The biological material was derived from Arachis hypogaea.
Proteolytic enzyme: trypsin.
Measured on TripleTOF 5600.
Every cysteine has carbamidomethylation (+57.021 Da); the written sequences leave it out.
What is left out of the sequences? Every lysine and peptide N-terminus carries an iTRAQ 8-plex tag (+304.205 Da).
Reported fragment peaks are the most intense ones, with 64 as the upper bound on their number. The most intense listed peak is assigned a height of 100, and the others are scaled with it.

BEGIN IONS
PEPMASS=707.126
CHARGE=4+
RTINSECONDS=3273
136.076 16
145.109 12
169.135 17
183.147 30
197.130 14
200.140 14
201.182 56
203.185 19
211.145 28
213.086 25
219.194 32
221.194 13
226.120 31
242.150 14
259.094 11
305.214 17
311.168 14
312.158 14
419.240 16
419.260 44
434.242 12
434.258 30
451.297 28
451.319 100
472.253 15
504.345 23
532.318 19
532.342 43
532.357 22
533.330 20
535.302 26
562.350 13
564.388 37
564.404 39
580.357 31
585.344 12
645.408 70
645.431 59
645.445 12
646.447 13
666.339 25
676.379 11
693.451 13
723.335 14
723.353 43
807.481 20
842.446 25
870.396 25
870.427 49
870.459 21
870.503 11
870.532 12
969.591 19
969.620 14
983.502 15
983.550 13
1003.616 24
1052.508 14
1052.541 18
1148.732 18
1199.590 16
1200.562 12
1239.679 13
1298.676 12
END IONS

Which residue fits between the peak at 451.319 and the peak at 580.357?
It works out to 129.038, which fits glutamate (E) (residue mass 129.043).

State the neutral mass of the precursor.
2824.475 Da, the result of (m/z minus 1.00728) times 4.

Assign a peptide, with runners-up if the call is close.
ETMGFLSEVLQAPDPVNLEK (99%)

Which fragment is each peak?
305.214 intact tag; 434.258 b1; 451.319 y1; 535.302 b2; 562.350 y2-H2O; 580.357 y2; 666.339 b3; 693.451 y3; 723.353 b4; 807.481 y4; 870.427 b5; 983.502 b6; 1003.616 y6; 1052.541 b7-H2O; 1199.590 b8; 1298.676 b9

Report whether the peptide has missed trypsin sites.
No.